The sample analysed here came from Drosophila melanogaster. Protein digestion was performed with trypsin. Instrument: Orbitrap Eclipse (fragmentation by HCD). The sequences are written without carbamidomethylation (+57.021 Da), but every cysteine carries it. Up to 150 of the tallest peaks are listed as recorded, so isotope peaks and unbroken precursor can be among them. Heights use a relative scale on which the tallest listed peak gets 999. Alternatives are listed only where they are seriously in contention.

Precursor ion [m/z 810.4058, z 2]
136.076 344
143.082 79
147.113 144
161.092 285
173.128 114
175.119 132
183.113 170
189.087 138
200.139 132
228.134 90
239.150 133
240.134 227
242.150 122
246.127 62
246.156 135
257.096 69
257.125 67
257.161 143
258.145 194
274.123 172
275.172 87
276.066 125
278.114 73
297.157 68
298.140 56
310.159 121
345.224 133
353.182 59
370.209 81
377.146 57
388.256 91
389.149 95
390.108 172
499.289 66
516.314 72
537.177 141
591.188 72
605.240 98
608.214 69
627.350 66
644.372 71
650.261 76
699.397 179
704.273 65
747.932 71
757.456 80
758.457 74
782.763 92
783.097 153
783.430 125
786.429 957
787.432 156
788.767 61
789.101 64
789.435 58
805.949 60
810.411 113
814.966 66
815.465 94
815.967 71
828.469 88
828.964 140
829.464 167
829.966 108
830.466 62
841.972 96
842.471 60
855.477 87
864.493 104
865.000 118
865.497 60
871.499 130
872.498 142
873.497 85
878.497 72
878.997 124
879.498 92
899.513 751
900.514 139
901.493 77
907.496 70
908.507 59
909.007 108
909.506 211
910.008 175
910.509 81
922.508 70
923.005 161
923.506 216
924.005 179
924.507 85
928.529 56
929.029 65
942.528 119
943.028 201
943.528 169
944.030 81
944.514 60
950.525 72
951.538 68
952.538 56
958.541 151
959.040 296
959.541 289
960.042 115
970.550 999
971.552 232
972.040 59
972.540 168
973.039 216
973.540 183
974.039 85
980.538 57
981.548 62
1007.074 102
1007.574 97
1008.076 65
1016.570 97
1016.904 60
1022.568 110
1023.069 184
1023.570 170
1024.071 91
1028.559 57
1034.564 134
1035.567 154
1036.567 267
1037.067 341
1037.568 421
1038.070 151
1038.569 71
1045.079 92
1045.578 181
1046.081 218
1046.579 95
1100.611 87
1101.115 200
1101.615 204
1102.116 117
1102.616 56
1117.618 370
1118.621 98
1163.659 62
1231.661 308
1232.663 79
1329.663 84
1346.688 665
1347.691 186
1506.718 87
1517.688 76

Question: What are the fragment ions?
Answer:
175.12 y1 +R
246.16 y2 +A
345.22 y3 +V
699.40 y4 +K[Biotin]
786.43 y5 +S
899.51 y6 +I
970.55 y7 +A
1117.62 y8 +F
1231.66 y9 +N
1346.69 y10 +D
1506.72 y11 +C
274.12 b2 +IC
389.15 b3 +D
650.26 b5 +NF
1329.66 y10-NH3
704.27 b6-NH3
246.13 a2
810.41 prec++
377.15 internal DNF
390.11 internal CDN
537.18 internal CDNF
787.43 y5 M+1
900.51 y6 M+1
971.55 y7 M+1
1118.62 y8 M+1
1232.66 y9 M+1
1347.69 y10 M+1

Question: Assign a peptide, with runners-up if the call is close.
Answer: ICDNFAISK[Biotin]VAR
Estimated confidence: 0.90